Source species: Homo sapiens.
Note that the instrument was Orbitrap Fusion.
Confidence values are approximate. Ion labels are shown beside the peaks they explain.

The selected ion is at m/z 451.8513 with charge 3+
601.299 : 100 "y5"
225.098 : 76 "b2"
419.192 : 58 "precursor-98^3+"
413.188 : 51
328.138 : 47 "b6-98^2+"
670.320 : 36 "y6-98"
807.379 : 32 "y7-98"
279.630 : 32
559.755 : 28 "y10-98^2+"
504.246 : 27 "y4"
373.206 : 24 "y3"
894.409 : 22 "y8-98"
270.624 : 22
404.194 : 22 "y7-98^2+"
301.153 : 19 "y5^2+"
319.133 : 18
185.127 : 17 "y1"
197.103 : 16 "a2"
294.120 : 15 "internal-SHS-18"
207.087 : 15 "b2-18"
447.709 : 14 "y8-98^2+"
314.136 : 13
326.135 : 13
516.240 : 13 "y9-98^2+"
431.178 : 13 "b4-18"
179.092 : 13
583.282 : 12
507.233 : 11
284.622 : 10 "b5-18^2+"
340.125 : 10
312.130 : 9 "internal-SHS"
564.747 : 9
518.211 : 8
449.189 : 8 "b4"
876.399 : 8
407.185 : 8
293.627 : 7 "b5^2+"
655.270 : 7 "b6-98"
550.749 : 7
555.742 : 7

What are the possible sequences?
#1 HSHSHS(+79.97)PMSTR(+10.01) [high]

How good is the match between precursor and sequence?
The m/z calculates to 451.8513, so the error is 0.0 ppm.